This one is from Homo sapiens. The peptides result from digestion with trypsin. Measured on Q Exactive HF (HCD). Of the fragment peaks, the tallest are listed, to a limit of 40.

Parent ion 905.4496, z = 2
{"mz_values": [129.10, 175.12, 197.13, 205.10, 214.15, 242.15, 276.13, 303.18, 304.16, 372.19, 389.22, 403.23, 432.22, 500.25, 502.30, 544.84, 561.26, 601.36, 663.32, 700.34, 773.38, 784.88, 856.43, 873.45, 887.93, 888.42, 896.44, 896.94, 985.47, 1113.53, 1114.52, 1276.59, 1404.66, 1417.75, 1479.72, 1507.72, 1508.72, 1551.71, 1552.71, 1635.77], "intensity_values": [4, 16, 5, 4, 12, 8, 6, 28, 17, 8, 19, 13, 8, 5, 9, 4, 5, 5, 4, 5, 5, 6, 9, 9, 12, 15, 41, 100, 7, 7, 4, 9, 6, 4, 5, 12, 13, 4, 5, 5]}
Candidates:
  QLFQYQEGVREEQR | 0.99
Mods: none
Backbone bonds with an ion: 7 of 13
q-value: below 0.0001
Protein: Pre-mRNA cleavage complex 2 protein Pcf11 (PCF11, O94913)
Protein positions: 691-704
Taxon: Homo sapiens
Measured neutral mass: 1808.885 Da
Residues whose order the peaks leave open: Q1-L2, Q4-E7, G8-R10
Peak identities: 175.12 is y1; 214.15 is a2; 242.15 is b2; 276.13 is int. FQ; 303.18 is y2; 372.19 is b3-NH3; 389.22 is b3; 432.22 is y3; 500.25 is b4-NH3; 561.26 is y4; 663.32 is b5-NH3; 700.34 is y5-NH3; 784.88 is y12^2; 856.43 is y7-NH3; 873.45 is y7; 896.44 is prec-H2O^2; 896.94 is prec-NH3^2; 985.47 is y8-NH3; 1113.53 is y9-NH3; 1276.59 is y10-NH3; 1404.66 is y11-NH3; 1479.72 is a12; 1507.72 is b12; 1508.72 is b12 iso1; 1551.71 is y12-NH3; 1552.71 is y12-NH3 iso1; 1635.77 is b13